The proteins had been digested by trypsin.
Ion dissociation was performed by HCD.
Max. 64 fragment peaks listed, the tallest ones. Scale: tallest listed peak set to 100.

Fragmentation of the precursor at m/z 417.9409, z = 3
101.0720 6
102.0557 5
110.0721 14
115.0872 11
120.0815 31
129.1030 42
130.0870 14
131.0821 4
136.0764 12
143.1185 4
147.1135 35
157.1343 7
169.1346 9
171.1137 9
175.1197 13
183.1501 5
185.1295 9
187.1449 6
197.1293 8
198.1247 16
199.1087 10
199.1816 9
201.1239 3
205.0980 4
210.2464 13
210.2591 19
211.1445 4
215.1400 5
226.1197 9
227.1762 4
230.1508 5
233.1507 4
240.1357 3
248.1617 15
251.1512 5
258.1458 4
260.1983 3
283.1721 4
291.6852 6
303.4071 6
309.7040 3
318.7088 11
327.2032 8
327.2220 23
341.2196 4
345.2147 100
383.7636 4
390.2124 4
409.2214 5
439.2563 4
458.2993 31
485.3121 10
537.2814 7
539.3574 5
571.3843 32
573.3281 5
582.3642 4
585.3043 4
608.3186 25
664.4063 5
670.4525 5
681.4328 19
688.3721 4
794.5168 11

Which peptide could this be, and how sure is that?
KKVEPVILPTK (confidence 99%)

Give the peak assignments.
- 102.0557: immonium E
- 129.1030: b2++
- 130.0870: y1-NH3
- 147.1135: y1
- 169.1346: int(PV-CO)
- 171.1137: int(PT-CO)
- 183.1501: int(LP-CO)
- 197.1293: int(PV)
- 199.1087: int(PT)
- 199.1816: int(IL-CO)
- 211.1445: int(LP)
- 227.1762: int(IL)
- 230.1508: y2-H2O
- 248.1617: y2
- 283.1721: b5-NH3++
- 291.6852: b5++
- 327.2032: y3-H2O
- 341.2196: b6++
- 345.2147: y3
- 439.2563: int(EPVI)
- 458.2993: y4
- 485.3121: b4
- 571.3843: y5
- 582.3642: b5
- 664.4063: b6-NH3
- 670.4525: y6
- 681.4328: b6
- 794.5168: b7

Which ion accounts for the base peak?
m/z 345.2147 represents y3, namely the last 3 residues (PTK), charge 1+.

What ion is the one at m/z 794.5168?
m/z 794.5168 = b7; the first 7 residues (KKVEPVI), charge 1+.